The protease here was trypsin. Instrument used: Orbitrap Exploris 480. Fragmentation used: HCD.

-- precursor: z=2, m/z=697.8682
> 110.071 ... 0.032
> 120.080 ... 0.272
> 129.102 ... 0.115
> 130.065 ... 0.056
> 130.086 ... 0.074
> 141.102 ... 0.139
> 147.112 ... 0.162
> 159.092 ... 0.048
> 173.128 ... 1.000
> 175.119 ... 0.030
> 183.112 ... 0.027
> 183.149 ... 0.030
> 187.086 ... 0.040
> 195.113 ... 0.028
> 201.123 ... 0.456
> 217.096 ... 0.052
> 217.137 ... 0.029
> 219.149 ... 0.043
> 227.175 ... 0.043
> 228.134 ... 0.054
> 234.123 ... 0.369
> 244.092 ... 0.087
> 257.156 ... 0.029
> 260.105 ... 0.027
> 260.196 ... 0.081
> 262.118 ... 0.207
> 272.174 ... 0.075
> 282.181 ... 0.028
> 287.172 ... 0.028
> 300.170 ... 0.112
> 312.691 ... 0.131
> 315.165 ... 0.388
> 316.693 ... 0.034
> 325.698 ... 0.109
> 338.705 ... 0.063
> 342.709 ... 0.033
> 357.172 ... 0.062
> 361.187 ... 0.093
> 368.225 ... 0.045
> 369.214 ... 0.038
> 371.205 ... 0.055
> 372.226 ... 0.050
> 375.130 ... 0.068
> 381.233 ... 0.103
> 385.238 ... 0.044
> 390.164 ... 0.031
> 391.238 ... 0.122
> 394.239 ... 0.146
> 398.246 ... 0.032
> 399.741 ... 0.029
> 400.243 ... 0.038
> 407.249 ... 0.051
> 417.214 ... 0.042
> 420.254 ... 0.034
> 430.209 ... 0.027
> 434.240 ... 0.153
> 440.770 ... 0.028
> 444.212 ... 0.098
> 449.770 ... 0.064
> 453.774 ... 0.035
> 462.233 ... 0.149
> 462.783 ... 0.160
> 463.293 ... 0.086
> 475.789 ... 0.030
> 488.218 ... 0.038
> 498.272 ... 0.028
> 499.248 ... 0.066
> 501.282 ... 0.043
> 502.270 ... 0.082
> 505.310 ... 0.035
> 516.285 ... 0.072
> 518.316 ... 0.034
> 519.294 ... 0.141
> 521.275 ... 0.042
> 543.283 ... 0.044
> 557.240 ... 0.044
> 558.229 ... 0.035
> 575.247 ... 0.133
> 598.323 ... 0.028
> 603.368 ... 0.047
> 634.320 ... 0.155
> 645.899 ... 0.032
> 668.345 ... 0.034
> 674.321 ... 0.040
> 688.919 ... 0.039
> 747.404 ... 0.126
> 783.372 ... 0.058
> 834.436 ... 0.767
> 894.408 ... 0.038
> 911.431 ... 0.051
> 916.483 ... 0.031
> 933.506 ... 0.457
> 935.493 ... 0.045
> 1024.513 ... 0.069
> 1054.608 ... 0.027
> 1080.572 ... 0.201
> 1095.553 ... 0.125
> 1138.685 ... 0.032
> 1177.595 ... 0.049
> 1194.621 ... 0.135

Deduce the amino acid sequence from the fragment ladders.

The precursor is at m/z 697.8682, its charge is 2+, and its neutral mass is 1393.722 Da.

Beginning at water plus a proton (19.018), read the y ions from the C-terminus:
y1 147.112: +128.094 = K
y2 260.196: +113.084 = L/I
y3 391.238: +131.042 = M
y4 519.294: +128.056 = Q
y5 634.320: +115.026 = D
y6 747.404: +113.084 = L/I
y7 834.436: +87.032 = S
y8 933.506: +99.070 = V
y9 1080.572: +147.066 = F
y10 1194.621: +114.049 = N
Going from the last y ion to the whole peptide (MH+): 200.11 = a gap that fits L/I + S, or T + V (order open)

From the N-terminus, the b series, with one proton (1.007) as its origin:
b2 201.123: +200.116 = a gap that fits L/I + S, or T + V (order open)
b3 315.165: +114.042 = N
b4 462.233: +147.068 = F

Partial sequence: <200.116>NFVSLDQMLK. L is written for L/I.

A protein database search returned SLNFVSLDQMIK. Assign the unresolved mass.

200.116: SL, 200.116 by calculation
Peptide mass: 1393.728 Da (calculated).

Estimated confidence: near certain
Explained peaks: 120.080 (Imm-F); 129.102 (y1-H2O); 130.086 (y1-NH3); 147.112 (y1); 173.128 (a2); 183.112 (b2-H2O); 201.123 (b2); 228.134 (internal LN); 234.123 (internal NF-CO); 244.092 (internal DQ); 260.105 (internal QM); 260.196 (y2); 262.118 (internal NF); 287.172 (a3); 315.165 (b3); 361.187 (internal NFV); 375.130 (internal DQM); 391.238 (y3); 434.240 (a4); 462.233 (b4); 488.218 (internal LDQM); 501.282 (y4-H2O); 502.270 (y4-NH3); 519.294 (y4); 634.320 (y5); 747.404 (y6); 834.436 (y7); 916.483 (y8-NH3); 933.506 (y8); 1080.572 (y9); 1177.595 (y10-NH3); 1194.621 (y10)